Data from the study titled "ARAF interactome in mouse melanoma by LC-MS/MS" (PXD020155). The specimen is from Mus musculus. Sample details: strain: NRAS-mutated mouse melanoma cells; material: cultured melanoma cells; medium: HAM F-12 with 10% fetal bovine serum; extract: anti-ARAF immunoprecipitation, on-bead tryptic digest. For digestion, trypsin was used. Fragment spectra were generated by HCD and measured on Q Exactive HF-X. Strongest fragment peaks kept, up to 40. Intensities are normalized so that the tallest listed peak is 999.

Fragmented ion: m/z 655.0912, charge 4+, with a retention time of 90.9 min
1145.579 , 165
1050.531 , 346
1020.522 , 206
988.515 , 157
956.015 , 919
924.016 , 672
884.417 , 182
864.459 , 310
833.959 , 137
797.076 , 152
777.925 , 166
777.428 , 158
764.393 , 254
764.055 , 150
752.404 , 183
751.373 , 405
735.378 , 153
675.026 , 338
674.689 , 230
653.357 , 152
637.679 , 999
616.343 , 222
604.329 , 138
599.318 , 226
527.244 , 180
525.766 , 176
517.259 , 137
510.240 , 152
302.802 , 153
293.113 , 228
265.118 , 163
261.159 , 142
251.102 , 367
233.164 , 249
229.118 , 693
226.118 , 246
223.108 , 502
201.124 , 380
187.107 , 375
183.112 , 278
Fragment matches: 510.240 [y4]; 599.318 [y10++]; 777.428 [y13++]; 833.959 [y14++]; 956.015 [y16++]; 637.679 [y16+++]; 1020.522 [y17++]; 1145.579 [y19++]; 764.055 [y19+++]; 797.076 [y20+++]; 229.118 [b2]; 924.016 [y16-CH4SO++]; 201.124 [a2]; 764.393 [y19+++ M+1]; 777.925 [y13++ M+1]
Proposed peptide: LDVSYEPM[Oxidation]IVKEARYIAITMMK (90%)
PTMs: oxidation on M8; Chemical formula: C117H193N27O34S3; Error: -0.3 ppm; Matched intensity: 47%; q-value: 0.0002; Protein: E3 ubiquitin-protein ligase MYCBP2 (Mycbp2, Q7TPH6); Residues: 2351-2372; Species: Mus musculus; Precursor neutral mass: 2616.336 Da; Order not shown by the fragments: L1-D2, S4-Y5, P7-M8, V10-E12, A13-I18, T19-K22